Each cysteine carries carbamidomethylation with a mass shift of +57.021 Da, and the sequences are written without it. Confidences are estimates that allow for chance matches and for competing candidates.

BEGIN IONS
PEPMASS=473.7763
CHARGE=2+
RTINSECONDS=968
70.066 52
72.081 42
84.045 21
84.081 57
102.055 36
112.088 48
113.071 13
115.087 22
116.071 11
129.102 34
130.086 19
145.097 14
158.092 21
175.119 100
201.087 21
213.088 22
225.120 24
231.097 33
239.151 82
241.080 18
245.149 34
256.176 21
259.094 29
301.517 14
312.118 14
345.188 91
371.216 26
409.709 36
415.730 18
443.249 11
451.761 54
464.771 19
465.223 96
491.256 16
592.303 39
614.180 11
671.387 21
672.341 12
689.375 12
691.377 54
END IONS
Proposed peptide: VRVTGTGTR
Chance of being right: 0.99
Modifications: none
Mass error: +2.6 ppm
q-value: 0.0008
Source protein: PhzF family phenazine biosynthesis protein (OGH68_30175, A0ABY6IEA9)
Location: 278-286
Taxon: Streptomyces peucetius
Precursor neutral mass: 945.538 Da
Stretches of unproven order: V1-R2, G5-G7
Annotated peaks: {"imm(V)": 72.081, "imm(R-NH3)": 112.088, "y1-NH3": 158.092, "y1": 175.119, "b2-NH3": 239.151, "b2": 256.176, "y8-NH3 2+": 415.730, "precursor-H2O 2+": 464.771, "y5": 491.256, "y6": 592.303, "b7": 671.387, "y7": 691.377}

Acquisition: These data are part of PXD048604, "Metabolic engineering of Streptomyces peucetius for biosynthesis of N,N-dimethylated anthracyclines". The sample material stems from Streptomyces peucetius subsp. caesius. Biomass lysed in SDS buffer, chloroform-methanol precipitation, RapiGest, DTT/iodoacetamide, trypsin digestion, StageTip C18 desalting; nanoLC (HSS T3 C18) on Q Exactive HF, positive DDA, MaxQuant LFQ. Proteins were cut into peptides with trypsin. Mass spectrometer Q Exactive HF, fragmentation HCD.